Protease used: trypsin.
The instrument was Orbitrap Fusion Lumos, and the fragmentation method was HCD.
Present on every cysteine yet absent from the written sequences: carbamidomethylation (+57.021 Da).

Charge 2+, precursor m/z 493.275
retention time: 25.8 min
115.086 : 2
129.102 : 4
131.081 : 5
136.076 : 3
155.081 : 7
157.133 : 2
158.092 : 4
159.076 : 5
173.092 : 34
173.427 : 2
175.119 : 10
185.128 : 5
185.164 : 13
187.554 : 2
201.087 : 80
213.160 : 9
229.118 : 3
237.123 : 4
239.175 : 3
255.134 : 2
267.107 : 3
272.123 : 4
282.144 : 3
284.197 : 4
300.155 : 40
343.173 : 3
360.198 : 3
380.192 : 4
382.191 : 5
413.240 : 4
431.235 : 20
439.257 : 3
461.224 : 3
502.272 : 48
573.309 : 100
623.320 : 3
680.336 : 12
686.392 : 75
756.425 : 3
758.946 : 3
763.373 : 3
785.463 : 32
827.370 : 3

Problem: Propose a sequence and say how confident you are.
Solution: {"AEVLAAANAR": "99%"}

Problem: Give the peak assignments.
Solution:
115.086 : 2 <unassigned>
129.102 : 4 <unassigned>
131.081 : 5 <unassigned>
136.076 : 3 <unassigned>
155.081 : 7 <unassigned>
157.133 : 2 <int(LA-CO)>
158.092 : 4 <y(1)-NH3>
159.076 : 5 <unassigned>
173.092 : 34 <a(2)>
173.427 : 2 <unassigned>
175.119 : 10 <y(1)>
185.128 : 5 <int(LA)>
185.164 : 13 <int(VL-CO)>
187.554 : 2 <unassigned>
201.087 : 80 <b(2)>
213.160 : 9 <int(VL)>
229.118 : 3 <int(EV)>
237.123 : 4 <unassigned>
239.175 : 3 <unassigned>
255.134 : 2 <unassigned>
267.107 : 3 <unassigned>
272.123 : 4 <unassigned>
282.144 : 3 <b(3)-H2O>
284.197 : 4 <int(VLA)>
300.155 : 40 <b(3)>
343.173 : 3 <y(3)-NH3>
360.198 : 3 <y(3)>
380.192 : 4 <unassigned>
382.191 : 5 <unassigned>
413.240 : 4 <b(4)>
431.235 : 20 <y(4)>
439.257 : 3 <unassigned>
461.224 : 3 <unassigned>
502.272 : 48 <y(5)>
573.309 : 100 <y(6)>
623.320 : 3 <unassigned>
680.336 : 12 <unassigned>
686.392 : 75 <y(7)>
756.425 : 3 <unassigned>
758.946 : 3 <unassigned>
763.373 : 3 <unassigned>
785.463 : 32 <y(8)>
827.370 : 3 <unassigned>